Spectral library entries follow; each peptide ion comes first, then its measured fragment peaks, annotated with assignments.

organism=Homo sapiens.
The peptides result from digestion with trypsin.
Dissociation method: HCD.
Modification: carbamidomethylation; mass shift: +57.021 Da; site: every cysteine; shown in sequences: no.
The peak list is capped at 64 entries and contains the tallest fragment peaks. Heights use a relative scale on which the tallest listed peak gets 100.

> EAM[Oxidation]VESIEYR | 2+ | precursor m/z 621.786
102.488 4
106.353 5
110.071 9
113.172 6
123.721 5
125.751 4
126.022 4
127.086 6
129.101 22
147.112 8
155.080 5
159.689 6
175.117 15 y1
201.086 9 b2
203.102 7
219.115 18
226.397 5
270.049 5
271.106 4
290.093 4
291.127 5
323.246 5
330.110 71 b3-H2O
338.180 21 y2
348.122 17 b3
352.200 6
386.192 5
401.185 13
406.233 5
467.224 13 y3
489.744 10
533.024 4
571.769 6
580.303 10 y4
580.780 15
589.790 11
603.853 5
616.299 7
667.338 62 y5
768.349 9
778.371 12 y6-H2O
796.378 100 y6
799.217 6
801.478 7
839.387 9
895.446 67 y7
926.422 17
927.403 6
1019.847 5
1039.511 8
1042.498 10
1054.434 5
Chance of being right: 99%

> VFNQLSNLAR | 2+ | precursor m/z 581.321
101.071 15 immonium Q
102.055 12
110.071 17
120.080 100 immonium F
129.065 18
129.102 14
132.076 11
132.121 5
133.127 54
136.075 67
137.116 22
145.097 23
147.112 5
151.138 7
155.126 5
173.091 17
173.127 5
175.118 14 y1
212.102 6
215.138 6
219.148 67 a2
226.082 10
240.097 14
243.108 21 int(NQ)
246.154 13 y2
247.143 29 b2
252.180 5
262.118 10 int(FN)
355.123 13
376.202 5
440.209 5
440.732 17
441.224 12
449.235 6
473.282 10 y4
489.242 5 b4
553.294 16
560.313 64 y5
570.638 10
572.785 5
573.302 6
576.317 33
576.652 30
625.337 6
630.370 12
634.315 7
673.396 47 y6
685.409 11
687.415 5
742.409 5
744.420 12
761.501 6
784.430 5 y7-NH3
800.400 13
801.455 32 y7
814.445 5
898.461 14
913.504 5
915.498 70 y8
916.490 28 b8
924.509 6
988.531 5
991.549 6
1062.566 6 y9
Chance of being right: 99%

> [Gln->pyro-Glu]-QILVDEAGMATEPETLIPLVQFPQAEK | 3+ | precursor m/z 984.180
120.084 5
129.106 4
136.079 4
147.116 6
183.153 5
211.148 9
227.107 4
244.170 8
245.082 4
310.145 5
310.218 7
316.120 8
325.186 4
328.154 5
328.192 8
338.206 28 b3
339.216 5
344.145 8 int(VDE)
370.196 18
373.134 5 int(DEAG)
396.224 4
409.280 15 a4
415.179 3 int(VDEA)
437.275 32 b4
441.233 8 int(PETL)
468.171 4
483.280 3
486.179 4
526.324 4
552.305 13 b5
554.318 10 int(PETLI)
572.303 20 y5
578.820 23 y10 2+
599.265 10
653.311 3
681.344 15 b6
719.374 10 y6
724.349 3
734.368 4 b7-H2O
743.867 13
752.380 11 b7
765.497 14
766.515 4
784.409 4
787.453 6
809.401 28 b8
830.401 4 y7-NH3
831.431 4
837.432 4
847.429 10 y7
855.470 7 y15 2+
940.442 7 b9
946.498 9 y8
948.482 3
950.386 3
975.633 28
1011.481 6 b10
1043.502 3
1063.481 5
1156.632 100 y10
1269.717 9 y11
1290.604 5
1486.726 9
1709.938 6 y15
Chance of being right: 99%

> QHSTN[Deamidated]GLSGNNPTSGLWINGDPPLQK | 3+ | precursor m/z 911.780
159.091 8 immonium W
171.113 2 int(GL)
199.108 2 int(PT)
248.114 2 b2-H2O
249.098 4 b2-NH3
258.144 3 y2-NH3
266.125 2 b2
272.175 4 int(LW-CO)
275.170 3 y2
300.170 3 int(LW)
308.196 2 int(PPL)
325.151 2
436.253 4 int(PPLQ)
454.264 6
485.307 6 y4
547.236 2 b11-H2O 2+
547.730 2 b11-NH3 2+
551.218 3 b5-H2O
552.209 2 b5-NH3
564.349 4
565.341 2 y5-NH3
569.234 2 b5
582.360 100 y5
584.376 3
586.262 2
642.325 2 int(PTSGLW)
681.295 2
700.798 2
709.307 3
709.802 4
718.311 5 b15-H2O 2+
721.326 2 b7-H2O
722.325 3
727.317 2 b15 2+
739.337 3 b7
754.409 5 y7
766.345 2
774.857 2 b16-H2O 2+
775.354 3 b16-NH3 2+
783.859 3 b16 2+
812.434 2
845.902 2
851.427 2 y8-NH3
859.383 2
867.899 2 b17-H2O 2+
868.453 16 y8
868.888 2
876.904 2 b17 2+
980.416 3 b10-NH3
981.541 11 y9
997.434 2 b10
1041.496 3
1076.443 2
1077.432 2
1093.464 6 b11-H2O
1094.453 8 b11-NH3
1111.479 6 b11
1167.615 9 y10
1337.717 3 y12
1424.761 2 y13
1425.740 2
1549.695 3 b16-NH3
1550.678 2
1566.712 2 b16
Chance of being right: 99%

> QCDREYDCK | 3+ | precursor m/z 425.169
101.071 13 a1
102.055 21 immonium E
110.071 21
116.016 8
129.066 48
129.102 51 y1-H2O
130.086 24 y1-NH3
133.043 19 immonium C(cam)
133.060 6
136.075 58 immonium Y
147.112 41 y1
166.061 12
175.119 13
181.060 6
212.102 6
219.115 7
237.122 7
240.092 12
240.114 6
244.074 18
257.139 13
260.113 14
261.154 10
268.107 33
272.069 15 b2-NH3
272.103 13 b4-NH3 2+
276.063 5 int(CD)
278.124 33
285.134 72
289.131 9 y2-H2O
290.115 12 y2-NH3
307.142 100 y2
325.129 13
342.154 9
390.154 24
393.702 18
398.180 6
401.730 10
403.195 6
407.183 9
408.167 12
419.164 49 precursor-H2O 3+
422.168 22 y3
435.691 14 y6 2+
475.176 60 b7-H2O 2+
477.229 26
484.198 18 y7-H2O 2+
493.205 21 y7 2+
535.244 7
543.195 20 b4-NH3
564.203 8
564.225 8
573.220 10 y8 2+
585.232 8 y4
590.312 13
604.289 7
628.734 8
644.240 9
661.256 8
672.239 25 b5-NH3
679.265 15
778.368 7
839.299 9
950.329 11 b7-NH3
Chance of being right: 99%